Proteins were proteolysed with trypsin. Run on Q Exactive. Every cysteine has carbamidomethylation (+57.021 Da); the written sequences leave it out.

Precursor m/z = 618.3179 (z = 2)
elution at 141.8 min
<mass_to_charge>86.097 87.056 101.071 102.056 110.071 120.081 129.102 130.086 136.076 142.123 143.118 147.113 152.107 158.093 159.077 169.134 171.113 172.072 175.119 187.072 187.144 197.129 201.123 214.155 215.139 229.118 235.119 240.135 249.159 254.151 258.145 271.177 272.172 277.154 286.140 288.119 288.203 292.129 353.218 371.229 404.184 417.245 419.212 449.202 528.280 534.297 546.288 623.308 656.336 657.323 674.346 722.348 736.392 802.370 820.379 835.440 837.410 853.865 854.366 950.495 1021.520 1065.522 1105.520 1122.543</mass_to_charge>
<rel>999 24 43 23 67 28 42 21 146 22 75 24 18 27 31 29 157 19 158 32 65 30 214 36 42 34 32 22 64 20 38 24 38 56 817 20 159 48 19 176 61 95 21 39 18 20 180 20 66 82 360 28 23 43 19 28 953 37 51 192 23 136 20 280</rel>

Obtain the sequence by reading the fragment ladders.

The 2+ precursor at m/z 618.3179 corresponds to a neutral mass of 1234.621 Da.

Reading the y ions from the C-terminus, with water plus a proton (19.018) as the start:
y1 175.119: +156.101 = R
y2 288.203: +113.084 = L/I
y3 417.245: +129.042 = E
y4 546.288: +129.043 = E
y5 674.346: +128.058 = Q
y6 837.410: +163.064 = Y
y7 950.495: +113.085 = L/I
y8 1065.522: +115.027 = D
y9 1122.543: +57.021 = G
Beyond the last y ion, up to the whole peptide (MH+): 113.09 = L/I

Beginning at a proton (1.007), read the b ions from the N-terminus:
b2 171.113: +170.106 = possibly A + V, or G + L/I
b3 286.140: +115.027 = D

Spectrum assigned to LGDIYQEELR (calc. 1234.619 Da). Caveat: nothing in these steps tells L from I.

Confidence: 0.99
Marked peaks: y1 175.119 | y2 288.203 | y3 417.245 | y4 546.288 | y5 674.346 | y6 837.410 | y6 2+ 419.212 | y7 950.495 | y8 1065.522 | y9 1122.543 | b2 171.113 | b3 286.140 | y1-NH3 158.093 | y2-NH3 271.177 | y4-H2O 528.280 | y5-H2O 656.336 | y5-NH3 657.323 | y6-NH3 820.379 | y9-NH3 1105.520 | b7-NH3 802.370 | a2 143.118 | a3 258.145 | internal DI-CO 201.123 | internal DI 229.118 | internal IY-CO 249.159 | internal IY 277.154 | internal YQ 292.129 | internal GDIY 449.202 | immonium L/I 86.097 | immonium Q 101.071 | immonium E 102.056 | immonium Y 136.076